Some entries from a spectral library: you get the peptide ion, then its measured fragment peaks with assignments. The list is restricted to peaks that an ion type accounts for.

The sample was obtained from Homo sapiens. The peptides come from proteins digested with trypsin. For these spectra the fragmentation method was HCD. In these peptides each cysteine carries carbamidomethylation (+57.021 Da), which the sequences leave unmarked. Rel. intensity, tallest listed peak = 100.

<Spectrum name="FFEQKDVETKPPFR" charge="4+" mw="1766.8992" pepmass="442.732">
<x>120.080 175.119 212.139 230.149 249.123 258.649 267.148 277.117 295.143 402.212 419.239 428.736 499.264 516.291 544.788 644.387 745.432 874.476 1088.572</x>
<rel>100.0 14.5 3.8 6.5 20.4 25.3 20.3 5.5 3.9 3.7 40.7 4.0 8.8 95.5 3.6 4.4 7.9 6.0 4.0</rel>
<ion>"imm. F" "y1" "internal-TK-18" "internal-TK" "internal-FE-28" "y4^2" "a2" "internal-FE" "b2" "y3-17" "y3" "y7-18^2" "y4-17" "y4" "y9^2" "y5" "y6" "y7" "y9"</ion>
</Spectrum>
Probability: 0.99

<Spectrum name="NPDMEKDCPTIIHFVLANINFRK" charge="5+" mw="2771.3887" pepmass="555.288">
<x>110.072 120.082 129.103 133.044 195.078 450.284 453.596 488.294 532.479 532.680 532.880 533.080 537.825 547.304 564.328 595.023 611.361 677.412 679.892 736.432 791.455 862.495 975.583</x>
<rel>78.1 58.4 21.6 15.0 18.8 34.1 18.0 27.8 27.9 37.5 39.9 25.8 20.4 36.4 100.0 35.7 36.1 19.6 30.7 15.3 25.2 27.4 22.8</rel>
<ion>"imm. H" "imm. F" "y1-18" "imm. C(cam)" "b2-17" "y3" "y11^3" "y8^2" "y22^5" "y22^5 iso1" "y22^5 iso2" "y22^5 iso3" "y9^2" "y4-17" "y4" "y15^3" "y10^2" "y5" "y11^2" "y12^2" "y6" "y7" "y8"</ion>
</Spectrum>
Probability: 0.99

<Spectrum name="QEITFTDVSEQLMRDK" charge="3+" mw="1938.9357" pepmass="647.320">
<x>101.071 102.055 120.081 129.102 147.113 215.139 217.082 221.128 230.113 240.098 241.081 249.123 258.108 354.164 418.241 455.214 503.752 549.282 553.288 610.800 641.315 661.324 734.859 785.382 790.424 817.372 841.925 919.467 1006.497 1105.566 1220.595 1321.636</x>
<rel>22.2 36.0 61.1 26.7 21.0 36.1 29.4 59.8 36.7 41.9 26.9 31.7 41.8 19.9 25.1 33.5 24.9 43.6 29.1 21.0 94.1 93.8 72.9 100.0 50.4 65.2 39.7 36.1 92.0 22.2 19.1 22.6</rel>
<ion>"a1" "imm. E" "imm. F" "y1-18" "y1" "internal-IT" "internal-TD" "internal-TF-28" "a2" "b2-18" "b2-17" "internal-TF" "b2" "b3-17" "y3" "b4-17" "y8^2" "y4" "y9^2" "y10^2" "prec-18^3" "y11^2" "y12^2" "y13^2" "y6" "b7-18" "y14^2" "y7" "y8" "y9" "y10" "y11"</ion>
</Spectrum>
Probability: 0.99

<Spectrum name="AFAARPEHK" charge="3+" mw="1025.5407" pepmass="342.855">
<x>110.072 120.081 129.103 130.087 147.113 191.118 219.113 266.162 284.173 299.183 360.203 369.207 395.721 404.726 469.255 478.260 492.259 510.269 737.408</x>
<rel>16.2 100.0 30.9 13.9 15.9 67.1 11.6 8.2 10.7 10.4 4.2 6.5 37.6 54.6 10.3 17.7 3.8 4.6 4.2</rel>
<ion>"imm. H" "imm. F" "y1-18" "y1-17" "y1" "a2" "b2" "y2-18" "y2" "internal-AAR" "y6-18^2" "y6^2" "y7-18^2" "y7^2" "y8-18^2" "y8^2" "y4-18" "y4" "y6"</ion>
</Spectrum>
Probability: 0.99